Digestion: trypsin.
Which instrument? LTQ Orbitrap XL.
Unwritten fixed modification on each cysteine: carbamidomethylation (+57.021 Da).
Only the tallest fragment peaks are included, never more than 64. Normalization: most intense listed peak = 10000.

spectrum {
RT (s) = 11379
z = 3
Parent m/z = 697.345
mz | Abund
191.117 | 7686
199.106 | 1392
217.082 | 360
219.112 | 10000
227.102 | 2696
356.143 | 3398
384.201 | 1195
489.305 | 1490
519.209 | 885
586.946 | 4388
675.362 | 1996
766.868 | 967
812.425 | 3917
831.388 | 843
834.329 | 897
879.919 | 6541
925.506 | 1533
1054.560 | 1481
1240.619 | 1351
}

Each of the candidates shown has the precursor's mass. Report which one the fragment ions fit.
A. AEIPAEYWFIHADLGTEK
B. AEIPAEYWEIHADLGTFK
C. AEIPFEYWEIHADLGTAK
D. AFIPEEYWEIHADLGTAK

Answer: D
b and y ions matched: 0 for A, 0 for B, 7 for C and 10 for D.

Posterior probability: 0.99
Marked peaks: 191.117 [a2], 199.106 [int PE-CO], 219.112 [b2], 227.102 [int PE], 356.143 [int PEE], 489.305 [y5], 519.209 [int PEEY], 586.946 [y15+++], 675.362 [y7], 766.868 [y13++], 812.425 [y8], 831.388 [y14++], 834.329 [int PEEYWE], 879.919 [y15++], 925.506 [y9], 1054.560 [y10], 1240.619 [y11]